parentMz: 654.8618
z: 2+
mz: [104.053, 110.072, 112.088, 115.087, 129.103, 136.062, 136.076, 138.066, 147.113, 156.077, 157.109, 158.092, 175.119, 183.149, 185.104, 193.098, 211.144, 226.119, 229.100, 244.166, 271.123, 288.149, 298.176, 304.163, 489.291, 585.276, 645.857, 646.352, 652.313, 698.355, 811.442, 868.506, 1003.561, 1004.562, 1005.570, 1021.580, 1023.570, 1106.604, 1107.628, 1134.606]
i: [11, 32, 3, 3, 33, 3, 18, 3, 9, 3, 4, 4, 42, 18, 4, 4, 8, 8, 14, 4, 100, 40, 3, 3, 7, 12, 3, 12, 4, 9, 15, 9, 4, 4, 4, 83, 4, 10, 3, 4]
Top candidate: MRPILLSGHER
Confidence: 0.99
Modifications: none; Precursor error: -3.2 ppm; Cleavages seen: 7 of 10; Source protein: Eukaryotic translation initiation factor 3 subunit I (tif-34, Q7RXH4); Position in protein: 1-11; Protein's organism: Neurospora crassa; Neutral mass: 1307.709 Da
Ion assignments: y1 175.119, y2 304.163, y5 585.276, y6 698.355, y7 811.442, y9 1021.580, b2 288.149, b8 868.506, b9 1005.570, b10 1134.606, y1-H2O 157.109, y1-NH3 158.092, y9-H2O 1003.561, y9-NH3 1004.562, b2-NH3 271.123, parent-H2O++ 645.857, parent-NH3++ 646.352, int. PI-CO 183.149, int. PI 211.144, imm. M 104.053, imm. H 110.072, imm. R-NH3 112.088

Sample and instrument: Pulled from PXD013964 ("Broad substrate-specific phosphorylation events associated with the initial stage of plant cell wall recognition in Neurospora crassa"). This one is from Neurospora crassa. Sample details: strain: FGSC 2489; genotype: wild type; medium: Vogel's salts, pre-grown on 2% sucrose; treatment: D-galacturonic acid + L-rhamnose; dose: 1 mM each; time: 2 minute. The peptides come from proteins digested with trypsin. The instrument used was Q Exactive.